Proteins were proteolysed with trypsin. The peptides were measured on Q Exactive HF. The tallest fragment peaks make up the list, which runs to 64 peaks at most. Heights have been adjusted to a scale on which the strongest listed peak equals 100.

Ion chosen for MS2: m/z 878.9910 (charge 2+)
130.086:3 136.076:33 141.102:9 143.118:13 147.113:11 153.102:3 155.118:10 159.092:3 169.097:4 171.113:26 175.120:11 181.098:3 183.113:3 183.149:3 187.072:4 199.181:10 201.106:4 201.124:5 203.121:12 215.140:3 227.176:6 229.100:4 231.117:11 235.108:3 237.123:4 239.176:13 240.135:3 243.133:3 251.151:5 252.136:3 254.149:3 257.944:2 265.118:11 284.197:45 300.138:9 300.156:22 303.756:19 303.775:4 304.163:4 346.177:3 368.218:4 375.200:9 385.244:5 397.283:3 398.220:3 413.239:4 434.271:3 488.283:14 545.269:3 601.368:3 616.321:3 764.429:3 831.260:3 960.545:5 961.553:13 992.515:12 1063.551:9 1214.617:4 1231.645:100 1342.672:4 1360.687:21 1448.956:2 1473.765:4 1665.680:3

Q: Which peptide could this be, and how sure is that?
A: GLLIEPAANNYLLAER
Posterior probability: 90%

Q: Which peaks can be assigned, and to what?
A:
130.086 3 n/a
136.076 33 Imm-Y
141.102 9 int PA-CO
143.118 13 a2
147.113 11 n/a
153.102 3 b2-H2O
155.118 10 n/a
159.092 3 n/a
169.097 4 int PA
171.113 26 b2
175.120 11 y1
181.098 3 n/a
183.113 3 n/a
183.149 3 n/a
187.072 4 n/a
199.181 10 int LL-CO
201.106 4 n/a
201.124 5 n/a
203.121 12 n/a
215.140 3 int IE-CO
227.176 6 int LL
229.100 4 n/a
231.117 11 n/a
235.108 3 n/a
237.123 4 n/a
239.176 13 n/a
240.135 3 int PAA
243.133 3 int IE
251.151 5 n/a
252.136 3 n/a
254.149 3 n/a
257.944 2 n/a
265.118 11 n/a
284.197 45 b3
300.138 9 n/a
300.156 22 n/a
303.756 19 n/a
303.775 4 n/a
304.163 4 y2
346.177 3 n/a
368.218 4 n/a
375.200 9 y3
385.244 5 n/a
397.283 3 b4
398.220 3 n/a
413.239 4 n/a
434.271 3 n/a
488.283 14 y4
545.269 3 n/a
601.368 3 y5
616.321 3 y11++
764.429 3 y6
831.260 3 n/a
960.545 5 n/a
961.553 13 n/a
992.515 12 y8
1063.551 9 y9
1214.617 4 y11-NH3
1231.645 100 y11
1342.672 4 y12-H2O
1360.687 21 y12
1448.956 2 n/a
1473.765 4 y13
1665.680 3 n/a

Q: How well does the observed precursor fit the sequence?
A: That is an error of +8.8 ppm, since the calculated m/z is 878.9832.

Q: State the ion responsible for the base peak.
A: The peak at m/z 1231.645 is assigned to y11, which represents the last 11 residues (PAANNYLLAER), charge 1+.

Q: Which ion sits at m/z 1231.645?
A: m/z 1231.645 = y11; the last 11 residues (PAANNYLLAER), charge 1+.